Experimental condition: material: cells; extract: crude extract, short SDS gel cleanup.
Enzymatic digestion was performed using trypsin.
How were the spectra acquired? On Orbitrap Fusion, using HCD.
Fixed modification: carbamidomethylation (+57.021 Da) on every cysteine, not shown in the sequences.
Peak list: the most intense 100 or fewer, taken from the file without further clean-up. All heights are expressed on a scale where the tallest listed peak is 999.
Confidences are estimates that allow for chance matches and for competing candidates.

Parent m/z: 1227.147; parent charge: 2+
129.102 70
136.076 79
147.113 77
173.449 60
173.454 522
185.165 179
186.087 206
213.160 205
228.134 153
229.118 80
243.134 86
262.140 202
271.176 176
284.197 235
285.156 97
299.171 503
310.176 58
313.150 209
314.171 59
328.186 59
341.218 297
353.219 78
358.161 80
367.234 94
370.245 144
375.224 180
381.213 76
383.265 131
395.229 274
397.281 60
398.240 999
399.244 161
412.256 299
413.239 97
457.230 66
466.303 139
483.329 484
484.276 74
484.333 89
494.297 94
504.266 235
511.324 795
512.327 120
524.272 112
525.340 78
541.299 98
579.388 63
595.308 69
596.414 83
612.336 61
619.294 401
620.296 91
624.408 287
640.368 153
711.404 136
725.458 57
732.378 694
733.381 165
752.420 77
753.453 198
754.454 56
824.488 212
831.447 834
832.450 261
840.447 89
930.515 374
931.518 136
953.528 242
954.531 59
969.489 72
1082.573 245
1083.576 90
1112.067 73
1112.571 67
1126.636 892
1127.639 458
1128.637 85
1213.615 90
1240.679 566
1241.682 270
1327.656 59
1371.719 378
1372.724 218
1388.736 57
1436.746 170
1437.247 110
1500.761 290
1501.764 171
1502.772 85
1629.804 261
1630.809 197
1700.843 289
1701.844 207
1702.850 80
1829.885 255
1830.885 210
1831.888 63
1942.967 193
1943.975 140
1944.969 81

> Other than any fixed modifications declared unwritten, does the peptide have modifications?
No, nothing to report.

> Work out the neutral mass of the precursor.
The calculation (m/z − 1.00728) × 2 returns 2452.279 Da.

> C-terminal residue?
It is lysine (K).

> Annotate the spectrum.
{"147.113": "y1", "262.140": "y2", "375.224": "y3", "504.266": "y4", "619.294": "y5", "732.378": "y6", "831.447": "y7", "930.515": "y8", "1126.636": "y10", "1240.679": "y11", "1371.719": "y12", "1500.761": "y13", "1629.804": "y14", "1700.843": "y15", "1829.885": "y16", "1942.967": "y17", "213.160": "b2", "341.218": "b3", "398.240": "b4", "511.324": "b5", "624.408": "b6", "753.453": "b7", "824.488": "b8", "953.528": "b9", "1082.573": "b10", "1213.615": "b11", "1327.656": "b12", "129.102": "y1-H2O", "612.336": "y11-NH3^2", "1112.067": "y20-H2O^2", "381.213": "b4-NH3", "494.297": "b5-NH3", "185.165": "a2", "370.245": "a4", "483.329": "a5", "596.414": "a6", "725.458": "a7", "186.087": "QG internal", "228.134": "VQ internal", "229.118": "LD internal", "243.134": "IE internal", "284.197": "GII internal", "285.156": "VQG internal", "299.171": "QGI internal", "314.171": "IEA internal", "328.186": "VLD internal", "358.161": "LDE internal", "412.256": "QGII internal", "413.239": "GIIE internal", "457.230": "VLDE internal", "399.244": "b4 M+1", "484.333": "a5 M+1", "512.327": "b5 M+1", "620.296": "y5 M+1", "733.381": "y6 M+1", "754.454": "b7 M+1", "832.450": "y7 M+1", "931.518": "y8 M+1", "954.531": "b9 M+1", "1083.576": "b10 M+1", "1112.571": "y20-H2O^2 M+1", "1127.639": "y10 M+1", "1128.637": "y10 M+2", "1241.682": "y11 M+1", "1372.724": "y12 M+1", "1501.764": "y13 M+1", "1502.772": "y13 M+2", "1630.809": "y14 M+1", "1701.844": "y15 M+1", "1702.850": "y15 M+2", "1830.885": "y16 M+1", "1831.888": "y16 M+2", "1943.975": "y17 M+1", "1944.969": "y17 M+2"}

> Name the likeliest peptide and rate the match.
  IVQGIIEAEEMNPVVVLDEIDK: 99%

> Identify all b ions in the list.
b2, b3, b4, b5, b6, b7, b8, b9, b10, b11 and b12.

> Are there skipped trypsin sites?
There are none.

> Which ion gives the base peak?
The annotation at m/z 398.240 is b4, which stands for the first 4 residues (IVQG), charge 1+.

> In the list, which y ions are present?
y1, y2, y3, y4, y5, y6, y7, y8, y10, y11, y12, y13, y14, y15, y16 and y17.